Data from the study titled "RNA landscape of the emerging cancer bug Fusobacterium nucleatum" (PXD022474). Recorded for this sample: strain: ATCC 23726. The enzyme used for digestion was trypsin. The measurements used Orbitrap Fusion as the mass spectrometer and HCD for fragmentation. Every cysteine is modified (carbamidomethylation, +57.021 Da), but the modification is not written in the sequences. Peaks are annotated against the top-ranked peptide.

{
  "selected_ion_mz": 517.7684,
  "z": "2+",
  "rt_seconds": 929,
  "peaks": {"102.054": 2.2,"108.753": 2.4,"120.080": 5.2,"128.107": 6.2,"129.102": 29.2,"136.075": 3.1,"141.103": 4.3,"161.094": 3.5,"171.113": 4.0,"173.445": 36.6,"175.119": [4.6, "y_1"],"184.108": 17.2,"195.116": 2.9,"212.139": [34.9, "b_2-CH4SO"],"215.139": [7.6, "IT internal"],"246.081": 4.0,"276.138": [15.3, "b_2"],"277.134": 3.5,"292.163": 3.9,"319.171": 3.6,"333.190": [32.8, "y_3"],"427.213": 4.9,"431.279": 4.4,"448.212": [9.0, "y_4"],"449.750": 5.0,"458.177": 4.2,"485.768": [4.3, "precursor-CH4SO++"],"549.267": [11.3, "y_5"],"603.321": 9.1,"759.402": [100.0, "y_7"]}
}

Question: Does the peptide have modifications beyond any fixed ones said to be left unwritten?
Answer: Yes, list oxidation on M1 and deamidation on N6.

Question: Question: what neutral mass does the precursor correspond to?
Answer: 1033.522 Da [(m/z − 1.00728) × 2].

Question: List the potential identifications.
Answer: M(ox)KPITN(deam)GTR (almost certain)

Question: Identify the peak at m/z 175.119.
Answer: m/z 175.119 is assigned as y_1, that is, the last residue (R), charge 1+.

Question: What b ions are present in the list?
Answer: b2.